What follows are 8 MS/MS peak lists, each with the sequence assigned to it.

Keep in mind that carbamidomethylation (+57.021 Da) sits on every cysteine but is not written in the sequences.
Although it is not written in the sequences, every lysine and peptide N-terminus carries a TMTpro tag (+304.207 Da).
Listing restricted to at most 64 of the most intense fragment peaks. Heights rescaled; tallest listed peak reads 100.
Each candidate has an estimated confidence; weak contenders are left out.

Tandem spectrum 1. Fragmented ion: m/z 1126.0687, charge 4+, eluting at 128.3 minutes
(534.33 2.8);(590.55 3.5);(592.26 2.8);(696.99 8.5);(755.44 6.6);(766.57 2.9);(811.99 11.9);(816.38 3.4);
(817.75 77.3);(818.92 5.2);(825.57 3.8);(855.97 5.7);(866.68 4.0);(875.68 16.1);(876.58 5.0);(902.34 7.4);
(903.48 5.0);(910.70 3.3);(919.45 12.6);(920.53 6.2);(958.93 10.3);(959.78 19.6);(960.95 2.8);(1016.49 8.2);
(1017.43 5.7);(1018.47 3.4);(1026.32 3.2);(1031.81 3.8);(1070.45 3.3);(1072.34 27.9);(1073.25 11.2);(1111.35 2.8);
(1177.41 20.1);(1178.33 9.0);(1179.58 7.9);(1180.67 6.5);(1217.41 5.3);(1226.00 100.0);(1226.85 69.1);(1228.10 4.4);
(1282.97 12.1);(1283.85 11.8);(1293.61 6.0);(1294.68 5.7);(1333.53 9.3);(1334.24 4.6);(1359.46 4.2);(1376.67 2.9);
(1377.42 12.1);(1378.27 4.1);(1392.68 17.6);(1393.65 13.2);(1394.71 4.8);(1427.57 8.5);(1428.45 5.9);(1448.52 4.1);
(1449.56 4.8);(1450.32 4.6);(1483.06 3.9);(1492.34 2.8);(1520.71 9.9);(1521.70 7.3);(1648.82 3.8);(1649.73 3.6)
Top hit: GDDYFNYNVQQTSTNPPLPEPGYFTKPPIAAHASR
Probability correct: 99%
Matched intensity: 63%; From protein: E3 SUMO-protein ligase RanBP2 (RANBP2, P49792)
Ions assigned:
(534.33 2.8) [?];(590.55 3.5) [?];(592.26 2.8) [b3];(696.99 8.5) [b9 2+];(755.44 6.6) [b4];(766.57 2.9) [?];(811.99 11.9) [?];(816.38 3.4) [?];
(817.75 77.3) [y20 3+];(818.92 5.2) [?];(825.57 3.8) [?];(855.97 5.7) [?];(866.68 4.0) [?];(875.68 16.1) [b12 2+];(876.58 5.0) [?];(902.34 7.4) [b5];
(903.48 5.0) [b5 13C];(910.70 3.3) [y14 2+];(919.45 12.6) [y9];(920.53 6.2) [y9 13C];(958.93 10.3) [y15 2+];(959.78 19.6) [?];(960.95 2.8) [?];(1016.49 8.2) [b6];
(1017.43 5.7) [b6 13C];(1018.47 3.4) [?];(1026.32 3.2) [?];(1031.81 3.8) [?];(1070.45 3.3) [?];(1072.34 27.9) [y17 2+];(1073.25 11.2) [?];(1111.35 2.8) [?];
(1177.41 20.1) [y19 2+];(1178.33 9.0) [?];(1179.58 7.9) [b7];(1180.67 6.5) [b7 13C];(1217.41 5.3) [?];(1226.00 100.0) [y20 2+];(1226.85 69.1) [?];(1228.10 4.4) [?];
(1282.97 12.1) [y21 2+];(1283.85 11.8) [?];(1293.61 6.0) [b8];(1294.68 5.7) [b8 13C];(1333.53 9.3) [y22 2+];(1334.24 4.6) [?];(1359.46 4.2) [?];(1376.67 2.9) [y23 2+];
(1377.42 12.1) [?];(1378.27 4.1) [?];(1392.68 17.6) [b9];(1393.65 13.2) [b9 13C];(1394.71 4.8) [?];(1427.57 8.5) [y24 2+];(1428.45 5.9) [?];(1448.52 4.1) [?];
(1449.56 4.8) [?];(1450.32 4.6) [?];(1483.06 3.9) [?];(1492.34 2.8) [?];(1520.71 9.9) [b10];(1521.70 7.3) [b10 13C];(1648.82 3.8) [b11];(1649.73 3.6) [b11 13C]

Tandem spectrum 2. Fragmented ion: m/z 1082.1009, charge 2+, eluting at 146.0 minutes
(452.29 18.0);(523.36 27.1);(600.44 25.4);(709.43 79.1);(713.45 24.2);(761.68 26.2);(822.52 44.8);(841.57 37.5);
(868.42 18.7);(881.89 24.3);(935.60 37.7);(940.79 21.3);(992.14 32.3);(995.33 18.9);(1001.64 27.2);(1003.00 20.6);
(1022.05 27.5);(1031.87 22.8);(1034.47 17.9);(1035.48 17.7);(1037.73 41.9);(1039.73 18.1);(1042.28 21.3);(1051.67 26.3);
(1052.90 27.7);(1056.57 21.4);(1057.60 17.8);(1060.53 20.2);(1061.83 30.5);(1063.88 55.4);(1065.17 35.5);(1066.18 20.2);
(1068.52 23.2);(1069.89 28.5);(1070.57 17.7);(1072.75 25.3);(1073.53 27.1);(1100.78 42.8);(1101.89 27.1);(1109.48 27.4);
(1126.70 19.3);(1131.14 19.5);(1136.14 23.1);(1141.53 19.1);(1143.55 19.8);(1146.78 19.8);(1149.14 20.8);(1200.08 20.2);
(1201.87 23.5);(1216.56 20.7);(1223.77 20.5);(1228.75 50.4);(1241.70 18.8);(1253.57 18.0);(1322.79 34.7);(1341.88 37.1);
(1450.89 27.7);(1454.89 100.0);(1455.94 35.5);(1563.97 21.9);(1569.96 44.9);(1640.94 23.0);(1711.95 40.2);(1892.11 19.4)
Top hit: FAADLLQCVQLTVQPR
Probability correct: 99%
Matched intensity: 48%; From protein: Plexin-A1 (PLXNA1, Q9UIW2)
Ions assigned:
(452.29 18.0) [b1];(523.36 27.1) [b2];(600.44 25.4) [y5];(709.43 79.1) [b4];(713.45 24.2) [y6];(761.68 26.2) [?];(822.52 44.8) [b5];(841.57 37.5) [y7];
(868.42 18.7) [?];(881.89 24.3) [?];(935.60 37.7) [b6];(940.79 21.3) [?];(992.14 32.3) [?];(995.33 18.9) [?];(1001.64 27.2) [?];(1003.00 20.6) [?];
(1022.05 27.5) [?];(1031.87 22.8) [?];(1034.47 17.9) [?];(1035.48 17.7) [?];(1037.73 41.9) [?];(1039.73 18.1) [?];(1042.28 21.3) [?];(1051.67 26.3) [?];
(1052.90 27.7) [?];(1056.57 21.4) [?];(1057.60 17.8) [?];(1060.53 20.2) [?];(1061.83 30.5) [?];(1063.88 55.4) [b7];(1065.17 35.5) [?];(1066.18 20.2) [?];
(1068.52 23.2) [?];(1069.89 28.5) [?];(1070.57 17.7) [?];(1072.75 25.3) [?];(1073.53 27.1) [?];(1100.78 42.8) [y9];(1101.89 27.1) [y9 13C];(1109.48 27.4) [?];
(1126.70 19.3) [?];(1131.14 19.5) [?];(1136.14 23.1) [?];(1141.53 19.1) [?];(1143.55 19.8) [?];(1146.78 19.8) [?];(1149.14 20.8) [?];(1200.08 20.2) [?];
(1201.87 23.5) [?];(1216.56 20.7) [?];(1223.77 20.5) [b8];(1228.75 50.4) [y10];(1241.70 18.8) [?];(1253.57 18.0) [?];(1322.79 34.7) [b9];(1341.88 37.1) [y11];
(1450.89 27.7) [b10];(1454.89 100.0) [y12];(1455.94 35.5) [y12 13C];(1563.97 21.9) [b11];(1569.96 44.9) [y13];(1640.94 23.0) [y14];(1711.95 40.2) [y15];(1892.11 19.4) [b14]

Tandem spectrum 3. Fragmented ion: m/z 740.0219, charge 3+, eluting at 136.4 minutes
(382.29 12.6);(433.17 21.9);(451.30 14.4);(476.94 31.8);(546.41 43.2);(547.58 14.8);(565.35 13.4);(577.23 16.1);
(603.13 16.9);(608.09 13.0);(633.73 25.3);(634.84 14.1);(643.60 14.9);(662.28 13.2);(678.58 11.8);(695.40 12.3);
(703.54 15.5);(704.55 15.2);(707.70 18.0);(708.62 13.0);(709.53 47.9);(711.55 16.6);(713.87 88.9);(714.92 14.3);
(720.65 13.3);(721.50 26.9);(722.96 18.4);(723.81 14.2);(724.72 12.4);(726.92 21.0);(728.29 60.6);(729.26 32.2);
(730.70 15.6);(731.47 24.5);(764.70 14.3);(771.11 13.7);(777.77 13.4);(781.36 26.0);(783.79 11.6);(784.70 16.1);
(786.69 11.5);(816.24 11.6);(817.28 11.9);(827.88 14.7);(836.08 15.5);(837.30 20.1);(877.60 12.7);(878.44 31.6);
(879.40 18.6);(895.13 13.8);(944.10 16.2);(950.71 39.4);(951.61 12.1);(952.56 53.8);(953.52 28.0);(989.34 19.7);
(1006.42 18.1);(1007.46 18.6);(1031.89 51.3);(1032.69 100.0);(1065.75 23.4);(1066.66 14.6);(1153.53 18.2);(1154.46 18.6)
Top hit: QIYQDLFQDCHFYH
Probability correct: 99%
Matched intensity: 38%; From protein: Outer kinetochore KNL1 complex subunit KNL1 (KNL1, Q8NG31)
Ions assigned:
(382.29 12.6) [?];(433.17 21.9) [?];(451.30 14.4) [?];(476.94 31.8) [b5 2+];(546.41 43.2) [b2];(547.58 14.8) [b2 13C];(565.35 13.4) [?];(577.23 16.1) [y8 2+];
(603.13 16.9) [y4];(608.09 13.0) [?];(633.73 25.3) [y9 2+];(634.84 14.1) [?];(643.60 14.9) [?];(662.28 13.2) [?];(678.58 11.8) [?];(695.40 12.3) [?];
(703.54 15.5) [?];(704.55 15.2) [?];(707.70 18.0) [?];(708.62 13.0) [?];(709.53 47.9) [b3];(711.55 16.6) [?];(713.87 88.9) [?];(714.92 14.3) [?];
(720.65 13.3) [?];(721.50 26.9) [?];(722.96 18.4) [?];(723.81 14.2) [?];(724.72 12.4) [?];(726.92 21.0) [?];(728.29 60.6) [b9 2+];(729.26 32.2) [?];
(730.70 15.6) [?];(731.47 24.5) [?];(764.70 14.3) [?];(771.11 13.7) [?];(777.77 13.4) [?];(781.36 26.0) [?];(783.79 11.6) [?];(784.70 16.1) [?];
(786.69 11.5) [?];(816.24 11.6) [?];(817.28 11.9) [?];(827.88 14.7) [?];(836.08 15.5) [?];(837.30 20.1) [?];(877.60 12.7) [?];(878.44 31.6) [y6];
(879.40 18.6) [y6 13C];(895.13 13.8) [?];(944.10 16.2) [?];(950.71 39.4) [b12 2+];(951.61 12.1) [?];(952.56 53.8) [b5];(953.52 28.0) [b5 13C];(989.34 19.7) [?];
(1006.42 18.1) [y7];(1007.46 18.6) [?];(1031.89 51.3) [b13 2+];(1032.69 100.0) [?];(1065.75 23.4) [b6];(1066.66 14.6) [b6 13C];(1153.53 18.2) [y8];(1154.46 18.6) [?]

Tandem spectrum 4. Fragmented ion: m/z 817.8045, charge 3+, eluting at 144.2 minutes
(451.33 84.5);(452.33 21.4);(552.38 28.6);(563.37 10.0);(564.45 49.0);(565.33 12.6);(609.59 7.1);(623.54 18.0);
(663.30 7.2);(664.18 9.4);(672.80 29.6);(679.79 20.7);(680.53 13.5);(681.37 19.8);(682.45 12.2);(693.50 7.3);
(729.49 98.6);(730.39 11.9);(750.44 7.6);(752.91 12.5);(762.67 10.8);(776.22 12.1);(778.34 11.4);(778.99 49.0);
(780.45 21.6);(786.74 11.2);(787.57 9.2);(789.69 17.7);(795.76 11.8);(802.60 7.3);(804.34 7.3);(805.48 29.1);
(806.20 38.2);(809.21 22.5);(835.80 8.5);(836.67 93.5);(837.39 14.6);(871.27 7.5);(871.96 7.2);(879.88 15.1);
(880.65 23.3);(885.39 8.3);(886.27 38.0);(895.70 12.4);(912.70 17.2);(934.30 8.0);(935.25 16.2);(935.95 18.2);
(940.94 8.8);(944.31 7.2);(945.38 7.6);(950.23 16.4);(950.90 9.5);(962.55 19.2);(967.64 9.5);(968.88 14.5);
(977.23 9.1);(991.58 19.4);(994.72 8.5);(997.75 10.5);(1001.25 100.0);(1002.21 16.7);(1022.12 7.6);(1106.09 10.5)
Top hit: VSAPGESIEALVDVSELK
Probability correct: 90%
Matched intensity: 43%; From protein: Protein AHNAK2 (AHNAK2, Q8IVF2)
Ions assigned:
(451.33 84.5) [y1];(452.33 21.4) [y1 13C];(552.38 28.6) [?];(563.37 10.0) [?];(564.45 49.0) [y2];(565.33 12.6) [y2 13C];(609.59 7.1) [?];(623.54 18.0) [b10 2+];
(663.30 7.2) [?];(664.18 9.4) [?];(672.80 29.6) [?];(679.79 20.7) [b11 2+];(680.53 13.5) [?];(681.37 19.8) [?];(682.45 12.2) [?];(693.50 7.3) [y3];
(729.49 98.6) [b12 2+];(730.39 11.9) [?];(750.44 7.6) [?];(752.91 12.5) [?];(762.67 10.8) [?];(776.22 12.1) [?];(778.34 11.4) [?];(778.99 49.0) [?];
(780.45 21.6) [y4];(786.74 11.2) [?];(787.57 9.2) [?];(789.69 17.7) [?];(795.76 11.8) [?];(802.60 7.3) [?];(804.34 7.3) [y12 2+];(805.48 29.1) [?];
(806.20 38.2) [?];(809.21 22.5) [?];(835.80 8.5) [?];(836.67 93.5) [b14 2+];(837.39 14.6) [?];(871.27 7.5) [b15-H2O 2+];(871.96 7.2) [?];(879.88 15.1) [?];
(880.65 23.3) [?];(885.39 8.3) [?];(886.27 38.0) [?];(895.70 12.4) [?];(912.70 17.2) [?];(934.30 8.0) [?];(935.25 16.2) [?];(935.95 18.2) [?];
(940.94 8.8) [?];(944.31 7.2) [?];(945.38 7.6) [y15 2+];(950.23 16.4) [?];(950.90 9.5) [?];(962.55 19.2) [?];(967.64 9.5) [?];(968.88 14.5) [?];
(977.23 9.1) [?];(991.58 19.4) [?];(994.72 8.5) [y6];(997.75 10.5) [?];(1001.25 100.0) [b17 2+];(1002.21 16.7) [?];(1022.12 7.6) [?];(1106.09 10.5) [?]

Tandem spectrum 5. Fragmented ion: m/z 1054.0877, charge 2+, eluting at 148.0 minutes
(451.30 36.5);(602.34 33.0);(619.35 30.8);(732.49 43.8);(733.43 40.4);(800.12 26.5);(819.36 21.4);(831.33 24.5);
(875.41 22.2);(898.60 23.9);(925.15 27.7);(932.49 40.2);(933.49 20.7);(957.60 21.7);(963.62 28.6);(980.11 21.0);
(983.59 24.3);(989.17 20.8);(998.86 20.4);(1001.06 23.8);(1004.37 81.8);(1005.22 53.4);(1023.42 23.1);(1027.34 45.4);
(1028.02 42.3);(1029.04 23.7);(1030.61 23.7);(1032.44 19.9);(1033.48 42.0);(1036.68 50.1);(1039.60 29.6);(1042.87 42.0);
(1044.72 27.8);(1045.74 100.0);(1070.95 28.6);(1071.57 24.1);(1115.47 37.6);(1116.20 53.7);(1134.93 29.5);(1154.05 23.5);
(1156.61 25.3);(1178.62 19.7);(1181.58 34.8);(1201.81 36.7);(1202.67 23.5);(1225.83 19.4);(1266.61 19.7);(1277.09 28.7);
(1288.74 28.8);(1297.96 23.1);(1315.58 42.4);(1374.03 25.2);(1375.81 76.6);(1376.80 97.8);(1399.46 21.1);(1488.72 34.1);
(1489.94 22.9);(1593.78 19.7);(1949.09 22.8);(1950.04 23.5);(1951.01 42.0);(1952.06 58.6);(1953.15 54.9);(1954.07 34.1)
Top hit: NSLISSLEEEVSILNR
Probability correct: 90%
Matched intensity: 16%; From protein: Nuclear mitotic apparatus protein 1 (NUMA1, Q14980)
Ions assigned:
(451.30 36.5) [?];(602.34 33.0) [y5];(619.35 30.8) [b3];(732.49 43.8) [b4];(733.43 40.4) [?];(800.12 26.5) [?];(819.36 21.4) [b5];(831.33 24.5) [?];
(875.41 22.2) [?];(898.60 23.9) [?];(925.15 27.7) [?];(932.49 40.2) [?];(933.49 20.7) [?];(957.60 21.7) [?];(963.62 28.6) [?];(980.11 21.0) [?];
(983.59 24.3) [?];(989.17 20.8) [?];(998.86 20.4) [?];(1001.06 23.8) [?];(1004.37 81.8) [?];(1005.22 53.4) [?];(1023.42 23.1) [?];(1027.34 45.4) [?];
(1028.02 42.3) [?];(1029.04 23.7) [?];(1030.61 23.7) [?];(1032.44 19.9) [?];(1033.48 42.0) [?];(1036.68 50.1) [?];(1039.60 29.6) [?];(1042.87 42.0) [?];
(1044.72 27.8) [?];(1045.74 100.0) [?];(1070.95 28.6) [?];(1071.57 24.1) [y9-NH3];(1115.47 37.6) [?];(1116.20 53.7) [?];(1134.93 29.5) [?];(1154.05 23.5) [?];
(1156.61 25.3) [?];(1178.62 19.7) [?];(1181.58 34.8) [?];(1201.81 36.7) [y10];(1202.67 23.5) [y10 13C];(1225.83 19.4) [?];(1266.61 19.7) [?];(1277.09 28.7) [?];
(1288.74 28.8) [y11];(1297.96 23.1) [?];(1315.58 42.4) [?];(1374.03 25.2) [?];(1375.81 76.6) [y12];(1376.80 97.8) [?];(1399.46 21.1) [?];(1488.72 34.1) [y13];
(1489.94 22.9) [?];(1593.78 19.7) [?];(1949.09 22.8) [?];(1950.04 23.5) [?];(1951.01 42.0) [?];(1952.06 58.6) [?];(1953.15 54.9) [?];(1954.07 34.1) [?]

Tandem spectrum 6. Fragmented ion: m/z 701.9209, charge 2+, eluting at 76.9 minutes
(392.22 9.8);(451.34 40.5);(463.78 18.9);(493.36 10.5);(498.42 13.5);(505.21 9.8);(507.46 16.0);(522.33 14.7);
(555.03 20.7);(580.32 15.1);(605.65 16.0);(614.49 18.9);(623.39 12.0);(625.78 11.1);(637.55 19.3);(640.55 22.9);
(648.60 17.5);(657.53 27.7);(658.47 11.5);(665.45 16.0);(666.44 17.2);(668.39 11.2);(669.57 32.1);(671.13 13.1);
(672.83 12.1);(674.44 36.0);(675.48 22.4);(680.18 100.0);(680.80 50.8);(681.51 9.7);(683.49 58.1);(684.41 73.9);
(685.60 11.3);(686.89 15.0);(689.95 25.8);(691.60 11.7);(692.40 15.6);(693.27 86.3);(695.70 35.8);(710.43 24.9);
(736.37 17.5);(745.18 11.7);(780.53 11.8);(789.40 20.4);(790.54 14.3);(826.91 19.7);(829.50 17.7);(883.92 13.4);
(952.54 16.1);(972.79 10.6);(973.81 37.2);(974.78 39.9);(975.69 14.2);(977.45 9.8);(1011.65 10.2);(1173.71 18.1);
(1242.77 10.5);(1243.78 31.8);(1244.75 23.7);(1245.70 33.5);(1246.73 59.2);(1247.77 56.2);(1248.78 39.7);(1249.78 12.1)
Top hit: STSISTAK
Probability correct: 99%
Matched intensity: 11%; From protein: DNA polymerase epsilon catalytic subunit A (POLE, Q07864)
Ions assigned:
(392.22 9.8) [b1];(451.34 40.5) [y1];(463.78 18.9) [?];(493.36 10.5) [b2];(498.42 13.5) [?];(505.21 9.8) [?];(507.46 16.0) [?];(522.33 14.7) [y2];
(555.03 20.7) [?];(580.32 15.1) [b3];(605.65 16.0) [?];(614.49 18.9) [?];(623.39 12.0) [y3];(625.78 11.1) [?];(637.55 19.3) [?];(640.55 22.9) [?];
(648.60 17.5) [?];(657.53 27.7) [?];(658.47 11.5) [?];(665.45 16.0) [?];(666.44 17.2) [?];(668.39 11.2) [?];(669.57 32.1) [?];(671.13 13.1) [?];
(672.83 12.1) [?];(674.44 36.0) [?];(675.48 22.4) [?];(680.18 100.0) [?];(680.80 50.8) [?];(681.51 9.7) [?];(683.49 58.1) [?];(684.41 73.9) [?];
(685.60 11.3) [?];(686.89 15.0) [?];(689.95 25.8) [?];(691.60 11.7) [?];(692.40 15.6) [?];(693.27 86.3) [?];(695.70 35.8) [?];(710.43 24.9) [y4];
(736.37 17.5) [?];(745.18 11.7) [?];(780.53 11.8) [b5];(789.40 20.4) [?];(790.54 14.3) [?];(826.91 19.7) [?];(829.50 17.7) [?];(883.92 13.4) [?];
(952.54 16.1) [b7];(972.79 10.6) [?];(973.81 37.2) [?];(974.78 39.9) [?];(975.69 14.2) [?];(977.45 9.8) [?];(1011.65 10.2) [y7];(1173.71 18.1) [?];
(1242.77 10.5) [?];(1243.78 31.8) [?];(1244.75 23.7) [?];(1245.70 33.5) [?];(1246.73 59.2) [?];(1247.77 56.2) [?];(1248.78 39.7) [?];(1249.78 12.1) [?]

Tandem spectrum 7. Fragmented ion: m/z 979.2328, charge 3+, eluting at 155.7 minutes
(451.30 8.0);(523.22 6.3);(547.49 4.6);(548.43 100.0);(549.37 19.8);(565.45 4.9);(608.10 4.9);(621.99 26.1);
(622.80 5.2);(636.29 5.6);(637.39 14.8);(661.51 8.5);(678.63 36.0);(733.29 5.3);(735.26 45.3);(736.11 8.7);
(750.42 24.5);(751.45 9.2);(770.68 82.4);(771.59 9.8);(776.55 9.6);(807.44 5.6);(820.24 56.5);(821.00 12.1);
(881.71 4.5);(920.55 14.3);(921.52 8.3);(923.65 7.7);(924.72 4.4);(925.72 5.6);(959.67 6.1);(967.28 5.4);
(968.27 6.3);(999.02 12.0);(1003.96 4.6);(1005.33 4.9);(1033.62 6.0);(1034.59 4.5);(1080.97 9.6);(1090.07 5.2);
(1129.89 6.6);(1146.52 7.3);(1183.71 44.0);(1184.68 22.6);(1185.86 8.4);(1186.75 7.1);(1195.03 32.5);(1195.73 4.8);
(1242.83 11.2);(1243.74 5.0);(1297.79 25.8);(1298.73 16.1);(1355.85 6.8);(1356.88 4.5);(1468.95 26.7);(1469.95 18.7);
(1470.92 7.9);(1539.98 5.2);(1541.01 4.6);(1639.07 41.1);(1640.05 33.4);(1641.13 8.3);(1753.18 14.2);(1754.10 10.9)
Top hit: IYTYVANILIAVNPYFDIPK
Probability correct: 99%
Matched intensity: 75%; From protein: Unconventional myosin-VI (MYO6, Q9UM54)
Ions assigned:
(451.30 8.0) [y1];(523.22 6.3) [?];(547.49 4.6) [?];(548.43 100.0) [y2];(549.37 19.8) [y2 13C];(565.45 4.9) [?];(608.10 4.9) [?];(621.99 26.1) [b8 2+];
(622.80 5.2) [?];(636.29 5.6) [?];(637.39 14.8) [?];(661.51 8.5) [y3];(678.63 36.0) [b9 2+];(733.29 5.3) [?];(735.26 45.3) [b10 2+];(736.11 8.7) [?];
(750.42 24.5) [?];(751.45 9.2) [?];(770.68 82.4) [b11 2+];(771.59 9.8) [?];(776.55 9.6) [y4];(807.44 5.6) [?];(820.24 56.5) [b12 2+];(821.00 12.1) [?];
(881.71 4.5) [?];(920.55 14.3) [?];(921.52 8.3) [?];(923.65 7.7) [y5];(924.72 4.4) [y5 13C];(925.72 5.6) [b14 2+];(959.67 6.1) [?];(967.28 5.4) [?];
(968.27 6.3) [?];(999.02 12.0) [?];(1003.96 4.6) [?];(1005.33 4.9) [?];(1033.62 6.0) [?];(1034.59 4.5) [?];(1080.97 9.6) [b16 2+];(1090.07 5.2) [?];
(1129.89 6.6) [?];(1146.52 7.3) [?];(1183.71 44.0) [y7];(1184.68 22.6) [y7 13C];(1185.86 8.4) [?];(1186.75 7.1) [?];(1195.03 32.5) [b18 2+];(1195.73 4.8) [?];
(1242.83 11.2) [b8];(1243.74 5.0) [b8 13C];(1297.79 25.8) [y8];(1298.73 16.1) [y8 13C];(1355.85 6.8) [b9];(1356.88 4.5) [b9 13C];(1468.95 26.7) [b10];(1469.95 18.7) [b10 13C];
(1470.92 7.9) [?];(1539.98 5.2) [b11];(1541.01 4.6) [b11 13C];(1639.07 41.1) [b12];(1640.05 33.4) [b12 13C];(1641.13 8.3) [?];(1753.18 14.2) [b13];(1754.10 10.9) [b13 13C]

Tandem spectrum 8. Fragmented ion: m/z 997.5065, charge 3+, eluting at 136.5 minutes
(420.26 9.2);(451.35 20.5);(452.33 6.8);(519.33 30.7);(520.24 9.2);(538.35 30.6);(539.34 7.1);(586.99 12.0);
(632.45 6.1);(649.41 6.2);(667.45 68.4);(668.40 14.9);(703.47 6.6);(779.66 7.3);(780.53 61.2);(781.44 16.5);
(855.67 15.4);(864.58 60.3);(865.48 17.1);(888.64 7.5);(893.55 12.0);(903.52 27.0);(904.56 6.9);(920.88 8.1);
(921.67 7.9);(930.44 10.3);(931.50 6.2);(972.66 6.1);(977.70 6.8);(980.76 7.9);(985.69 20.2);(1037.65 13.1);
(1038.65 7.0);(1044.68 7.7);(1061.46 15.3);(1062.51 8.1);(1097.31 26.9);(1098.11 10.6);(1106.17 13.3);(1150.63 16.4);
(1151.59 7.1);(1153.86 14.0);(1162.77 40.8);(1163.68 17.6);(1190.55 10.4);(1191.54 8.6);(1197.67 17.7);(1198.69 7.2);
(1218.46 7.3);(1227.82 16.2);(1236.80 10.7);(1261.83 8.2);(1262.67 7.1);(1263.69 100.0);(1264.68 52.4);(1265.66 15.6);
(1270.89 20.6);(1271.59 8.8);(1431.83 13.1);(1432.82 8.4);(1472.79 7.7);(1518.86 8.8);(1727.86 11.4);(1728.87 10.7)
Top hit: DVPSSLSCLPASGSMCGSLIESK
Probability correct: 99%
Matched intensity: 82%; From protein: Zinc finger FYVE domain-containing protein 16 (ZFYVE16, Q7Z3T8)
Ions assigned:
(420.26 9.2) [b1];(451.35 20.5) [y1];(452.33 6.8) [y1 13C];(519.33 30.7) [b2];(520.24 9.2) [b2 13C];(538.35 30.6) [y2];(539.34 7.1) [y2 13C];(586.99 12.0) [?];
(632.45 6.1) [b9 2+];(649.41 6.2) [y3-H2O];(667.45 68.4) [y3];(668.40 14.9) [y3 13C];(703.47 6.6) [b4];(779.66 7.3) [b13-H2O 2+];(780.53 61.2) [y4];(781.44 16.5) [y4 13C];
(855.67 15.4) [y14-H2O 2+];(864.58 60.3) [y14 2+];(865.48 17.1) [?];(888.64 7.5) [b15-H2O 2+];(893.55 12.0) [y5];(903.52 27.0) [b6];(904.56 6.9) [b6 13C];(920.88 8.1) [y15 2+];
(921.67 7.9) [?];(930.44 10.3) [?];(931.50 6.2) [?];(972.66 6.1) [b7-H2O];(977.70 6.8) [b16 2+];(980.76 7.9) [y6];(985.69 20.2) [?];(1037.65 13.1) [y7];
(1038.65 7.0) [y7 13C];(1044.68 7.7) [y17 2+];(1061.46 15.3) [?];(1062.51 8.1) [?];(1097.31 26.9) [b19-H2O 2+];(1098.11 10.6) [?];(1106.17 13.3) [b19 2+];(1150.63 16.4) [b8];
(1151.59 7.1) [b8 13C];(1153.86 14.0) [b20-H2O 2+];(1162.77 40.8) [b20 2+];(1163.68 17.6) [?];(1190.55 10.4) [?];(1191.54 8.6) [?];(1197.67 17.7) [y8];(1198.69 7.2) [y8 13C];
(1218.46 7.3) [?];(1227.82 16.2) [?];(1236.80 10.7) [y21 2+];(1261.83 8.2) [b22-H2O 2+];(1262.67 7.1) [?];(1263.69 100.0) [b9];(1264.68 52.4) [b9 13C];(1265.66 15.6) [?];
(1270.89 20.6) [b22 2+];(1271.59 8.8) [?];(1431.83 13.1) [b11];(1432.82 8.4) [b11 13C];(1472.79 7.7) [y11];(1518.86 8.8) [b12];(1727.86 11.4) [y14];(1728.87 10.7) [y14 13C]

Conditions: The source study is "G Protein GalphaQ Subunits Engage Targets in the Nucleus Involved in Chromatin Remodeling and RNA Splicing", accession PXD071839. The material is from Homo sapiens. Proteins were proteolysed with trypsin. How were the spectra acquired? On Orbitrap Fusion, using CID. Fragment m/z values are accurate only to about 0.5.